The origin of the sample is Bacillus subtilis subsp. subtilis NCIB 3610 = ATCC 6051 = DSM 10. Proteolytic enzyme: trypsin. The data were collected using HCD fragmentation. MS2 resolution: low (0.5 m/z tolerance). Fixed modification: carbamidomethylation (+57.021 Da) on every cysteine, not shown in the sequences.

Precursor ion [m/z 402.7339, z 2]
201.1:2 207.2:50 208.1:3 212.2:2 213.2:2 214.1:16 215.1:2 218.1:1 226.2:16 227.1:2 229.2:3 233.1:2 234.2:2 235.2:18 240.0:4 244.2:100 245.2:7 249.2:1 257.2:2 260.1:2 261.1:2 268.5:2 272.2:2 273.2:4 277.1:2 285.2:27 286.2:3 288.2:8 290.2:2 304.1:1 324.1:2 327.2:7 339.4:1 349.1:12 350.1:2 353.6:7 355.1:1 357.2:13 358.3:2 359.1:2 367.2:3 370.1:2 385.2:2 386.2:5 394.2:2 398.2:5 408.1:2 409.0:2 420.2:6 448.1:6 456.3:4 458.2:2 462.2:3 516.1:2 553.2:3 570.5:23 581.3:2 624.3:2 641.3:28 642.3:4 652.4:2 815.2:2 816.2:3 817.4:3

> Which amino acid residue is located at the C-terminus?
K = lysine.

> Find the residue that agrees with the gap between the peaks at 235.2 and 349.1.
Here the gap is 113.9, a match for asparagine (N) with its residue mass of 114.0.

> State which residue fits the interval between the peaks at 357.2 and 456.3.
Gap 99.1: valine (V), residue mass 99.1.

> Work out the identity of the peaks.
244.2 is y2 +PK | 357.2 is y3 +I | 456.3 is y4 +V | 570.5 is y5 +N | 235.2 is b2 +YA | 349.1 is b3 +N | 448.1 is b4 +V | 226.2 is y2-H2O | 553.2 is y5-NH3 | 207.2 is a2 | 641.3 is y6 or b6-NH3 | 350.1 is b3 iso1 | 358.3 is y3 iso1

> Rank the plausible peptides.
1. YANVIPK, probability 98%

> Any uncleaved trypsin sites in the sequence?
No site was missed.